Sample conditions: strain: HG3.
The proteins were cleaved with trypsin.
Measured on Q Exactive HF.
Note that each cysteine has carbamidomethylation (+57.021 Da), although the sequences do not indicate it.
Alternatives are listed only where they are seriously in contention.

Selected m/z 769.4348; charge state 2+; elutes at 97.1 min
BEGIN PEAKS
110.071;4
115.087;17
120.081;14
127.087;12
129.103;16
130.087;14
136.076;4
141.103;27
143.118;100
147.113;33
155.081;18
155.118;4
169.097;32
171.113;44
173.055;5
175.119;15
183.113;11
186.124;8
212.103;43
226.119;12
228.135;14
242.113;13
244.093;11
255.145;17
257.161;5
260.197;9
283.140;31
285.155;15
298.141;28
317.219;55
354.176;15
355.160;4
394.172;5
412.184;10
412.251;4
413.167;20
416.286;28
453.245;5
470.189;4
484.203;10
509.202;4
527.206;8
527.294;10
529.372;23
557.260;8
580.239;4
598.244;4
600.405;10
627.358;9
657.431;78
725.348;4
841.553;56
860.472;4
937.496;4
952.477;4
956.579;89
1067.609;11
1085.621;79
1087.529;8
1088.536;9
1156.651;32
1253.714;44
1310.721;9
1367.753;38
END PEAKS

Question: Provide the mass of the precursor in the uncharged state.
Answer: Multiplying (m/z − 1.00728) by 2 gives a neutral mass of 1536.855 Da.

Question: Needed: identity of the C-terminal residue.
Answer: The residue is lysine (K).

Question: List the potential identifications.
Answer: AVGGPAEDALGALVGLK
Conf.: confident

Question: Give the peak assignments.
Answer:
147.11	y1+
260.20	y2+
317.22	y3+
416.29	y4+
529.37	y5+
600.41	y6+
657.43	y7+
841.55	y9+
956.58	y10+
1085.62	y11+
1156.65	y12+
1253.71	y13+
627.36	y13++
1310.72	y14+
1367.75	y15+
171.11	b2+
228.14	b3+
285.16	b4+
453.25	b6+
129.10	y1-H2O+
130.09	y1-NH3+
1067.61	y11-H2O+
143.12	a2+
257.16	a4+
127.09	GP-CO internal
141.10	PA-CO internal
155.08	GP internal
169.10	PA internal
212.10	GGP internal
226.12	GPA internal
283.14	GGPA internal
298.14	PAE internal
355.16	GPAE internal
413.17	PAED internal
484.20	PAEDA internal

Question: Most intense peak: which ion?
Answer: m/z 143.118 represents a2+, namely the first 2 residues (AV), charge 1+, minus CO.

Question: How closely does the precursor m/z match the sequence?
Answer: The theoretical value, m/z 769.4329, yields a relative error of +2.5 ppm.

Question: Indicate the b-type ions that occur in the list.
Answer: b2, b3, b4 and b6.

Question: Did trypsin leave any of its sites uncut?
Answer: None were missed.